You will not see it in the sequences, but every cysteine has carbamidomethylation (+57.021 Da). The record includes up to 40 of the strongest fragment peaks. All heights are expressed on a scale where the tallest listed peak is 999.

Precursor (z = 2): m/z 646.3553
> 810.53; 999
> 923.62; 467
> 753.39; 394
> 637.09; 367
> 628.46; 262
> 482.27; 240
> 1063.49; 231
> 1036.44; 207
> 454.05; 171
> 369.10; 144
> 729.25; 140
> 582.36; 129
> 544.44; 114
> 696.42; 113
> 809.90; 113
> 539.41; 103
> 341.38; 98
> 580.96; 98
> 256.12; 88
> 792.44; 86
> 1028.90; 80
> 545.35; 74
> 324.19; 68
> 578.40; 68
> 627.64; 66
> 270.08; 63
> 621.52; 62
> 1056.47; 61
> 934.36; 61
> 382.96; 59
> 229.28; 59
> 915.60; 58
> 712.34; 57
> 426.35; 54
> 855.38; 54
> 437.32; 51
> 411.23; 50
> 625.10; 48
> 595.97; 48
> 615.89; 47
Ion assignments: 229.28 = y2+ +PL | 696.42 = y7+ | 753.39 = y8+ +G | 810.53 = y9+ +G | 923.62 = y10+ +I | 1036.44 = y11+ +I | 256.12 = b3+ +VGV | 369.10 = b4+ +I | 482.27 = b5+ +I | 539.41 = b6+ +G | 934.36 = b11+ | 1063.49 = b12+ +E | 580.96 = b13++ +P | 792.44 = y9-H2O+ | 578.40 = b7-H2O+ | 712.34 = a9+ | 637.09 = p-H2O++
Candidate sequences:
- VGVIIGGGSGHEPL (very strong)
PTMs: none
Calculated mass: 1290.6932 Da
Matched intensity: 66%
Backbone bonds with an ion: 8 of 13
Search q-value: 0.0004
Cleavage: one end was not made by the enzyme
Order not shown by the fragments: V1-V3, G8-H11

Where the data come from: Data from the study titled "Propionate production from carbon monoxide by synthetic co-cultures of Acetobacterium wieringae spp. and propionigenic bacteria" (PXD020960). Species listed for the study: Acetobacterium wieringae and Anaerotignum neopropionicum DSM 3847. Recorded for this sample: strain: Acetobacterium wieringae strain JM + Anaerotignum neopropionicum DSM 3847; material: cell pellet; treatment: carbon monoxide with 20 mM acetate; medium: basal medium with 1 mM formate, 0.1 g/L yeast extract, 20 mM acetate, CO/N2/CO2 (50:30:20) headspace; time: day 15; extract: SDS lysate, in-gel trypsin digest; fraction: gel slice 3. Protease for the digest: trypsin. Mass spectrometer LTQ Orbitrap, fragmentation CID. The fragment scans are low resolution (about ±0.5 m/z).